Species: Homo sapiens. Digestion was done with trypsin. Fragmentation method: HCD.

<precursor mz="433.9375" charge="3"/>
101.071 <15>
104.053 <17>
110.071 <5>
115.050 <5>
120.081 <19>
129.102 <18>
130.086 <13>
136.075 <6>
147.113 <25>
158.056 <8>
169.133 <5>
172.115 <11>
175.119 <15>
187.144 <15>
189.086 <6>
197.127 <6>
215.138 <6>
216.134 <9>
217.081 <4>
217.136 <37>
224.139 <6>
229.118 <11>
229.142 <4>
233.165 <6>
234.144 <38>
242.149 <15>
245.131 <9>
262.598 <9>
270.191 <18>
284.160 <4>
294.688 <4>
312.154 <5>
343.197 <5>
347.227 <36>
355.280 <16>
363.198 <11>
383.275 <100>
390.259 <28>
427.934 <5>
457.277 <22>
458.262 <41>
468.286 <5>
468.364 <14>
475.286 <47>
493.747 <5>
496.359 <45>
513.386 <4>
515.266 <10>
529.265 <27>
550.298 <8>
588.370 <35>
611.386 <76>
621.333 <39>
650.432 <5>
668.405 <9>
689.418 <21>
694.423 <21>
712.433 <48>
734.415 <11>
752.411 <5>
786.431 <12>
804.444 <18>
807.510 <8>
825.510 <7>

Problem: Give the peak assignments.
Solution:
- y(1), 147.113
- y(2), 234.144
- y(3), 347.227
- y(4), 475.286
- y(5), 588.370
- y(5)++, 294.688
- y(6), 689.418
- y(7), 804.444
- b(2), 270.191
- b(3), 383.275
- b(4), 496.359
- b(5), 611.386
- b(6), 712.433
- b(7), 825.510
- y(1)-H2O, 129.102
- y(1)-NH3, 130.086
- y(2)-H2O, 216.134
- y(4)-H2O, 457.277
- y(4)-NH3, 458.262
- y(4)-H2O++, 229.142
- y(7)-H2O, 786.431
- b(6)-H2O, 694.423
- b(7)-H2O, 807.510
- b(8)-H2O++, 468.286
- a(3), 355.280
- a(4), 468.364
- precursor-H2O+++, 427.934
- internal-TL-CO, 187.144
- internal-DT-CO, 189.086
- internal-TL-H2O, 197.127
- internal-TL, 215.138
- internal-DT, 217.081
- internal-LD, 229.118
- internal-LQ, 242.149
- internal-TLQ, 343.197
- imm Q, 101.071

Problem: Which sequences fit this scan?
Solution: RLLLDTLQLSK (confidence 99%)

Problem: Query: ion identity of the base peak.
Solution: The ion b(3) accounts for m/z 383.275: the first 3 residues (RLL), charge 1+.

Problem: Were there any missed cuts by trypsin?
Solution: 1, after R1.

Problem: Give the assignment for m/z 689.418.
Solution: The annotation at m/z 689.418 is y(6), which stands for the last 6 residues (TLQLSK), charge 1+.